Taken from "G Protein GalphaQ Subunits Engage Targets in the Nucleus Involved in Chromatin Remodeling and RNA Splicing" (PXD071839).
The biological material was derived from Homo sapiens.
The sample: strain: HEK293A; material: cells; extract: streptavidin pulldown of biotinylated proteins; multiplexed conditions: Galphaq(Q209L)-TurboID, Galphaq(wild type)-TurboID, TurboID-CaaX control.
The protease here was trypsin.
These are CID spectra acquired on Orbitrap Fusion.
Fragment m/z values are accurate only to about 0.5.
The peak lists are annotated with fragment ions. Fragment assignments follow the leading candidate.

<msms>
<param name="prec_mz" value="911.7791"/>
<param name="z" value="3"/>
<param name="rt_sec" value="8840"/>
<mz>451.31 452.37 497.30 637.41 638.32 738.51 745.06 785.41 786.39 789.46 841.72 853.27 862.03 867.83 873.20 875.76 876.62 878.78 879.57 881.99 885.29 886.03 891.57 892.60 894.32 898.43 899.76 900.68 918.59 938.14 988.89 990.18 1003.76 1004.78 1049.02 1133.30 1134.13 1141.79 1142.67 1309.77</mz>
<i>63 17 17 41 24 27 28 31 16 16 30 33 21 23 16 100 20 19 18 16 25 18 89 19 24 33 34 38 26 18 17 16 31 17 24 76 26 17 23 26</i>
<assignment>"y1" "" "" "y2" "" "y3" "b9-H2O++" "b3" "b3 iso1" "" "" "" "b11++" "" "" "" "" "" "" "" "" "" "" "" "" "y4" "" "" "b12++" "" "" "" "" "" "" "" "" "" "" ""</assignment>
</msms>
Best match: [TMTpro]-FWFPC[Carbamidomethyl]VDSYSELC[Carbamidomethyl]TWK[TMTpro] - very high, 99%
Modifications: a TMTpro tag on the N-terminus, carbamidomethylation on C5, carbamidomethylation on C13 and a TMTpro tag on K16
Molecular formula: C116[13C]14H183N23[15N]4O33S2
Precursor error: -4.0 ppm
Backbone bonds with an ion: 6 of 15
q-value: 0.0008
From protein: Transcription initiation factor TFIID subunit 2 (TAF2, Q6P1X5)
Species: Homo sapiens
Residues whose order the peaks leave open: F1-F3, P4-E11